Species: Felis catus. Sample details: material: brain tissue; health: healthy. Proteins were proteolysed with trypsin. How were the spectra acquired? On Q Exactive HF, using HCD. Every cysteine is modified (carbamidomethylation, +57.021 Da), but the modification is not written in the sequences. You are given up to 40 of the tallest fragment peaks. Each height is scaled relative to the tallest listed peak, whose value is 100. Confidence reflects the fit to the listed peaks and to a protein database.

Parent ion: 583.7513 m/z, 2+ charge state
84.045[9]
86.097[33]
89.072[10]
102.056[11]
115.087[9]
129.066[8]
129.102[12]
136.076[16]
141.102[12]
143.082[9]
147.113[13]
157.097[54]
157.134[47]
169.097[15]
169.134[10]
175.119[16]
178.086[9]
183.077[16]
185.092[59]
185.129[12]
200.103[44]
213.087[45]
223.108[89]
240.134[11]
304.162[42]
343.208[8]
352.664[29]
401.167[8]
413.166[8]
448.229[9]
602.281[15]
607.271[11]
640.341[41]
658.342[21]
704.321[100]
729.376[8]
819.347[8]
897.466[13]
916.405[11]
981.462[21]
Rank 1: SYPDPSTDER (confidence 99%)
Mods: none; Chemical formula: C48H71N13O21; Theoretical neutral mass: 1165.4887 Da; Precursor error: -0.6 ppm; Matched intensity: 38%; Source protein: Plectin (PYGM, A0ABI7VTX6)
Fragment matches: 84.045 Imm-E-H2O, 102.056 Imm-E, 136.076 Imm-Y, 175.119 y1, 223.108 a2, 304.162 y2, 352.664 y6++, 401.167 int(DPST), 607.271 y5, 704.321 y6, 819.347 y7, 916.405 y8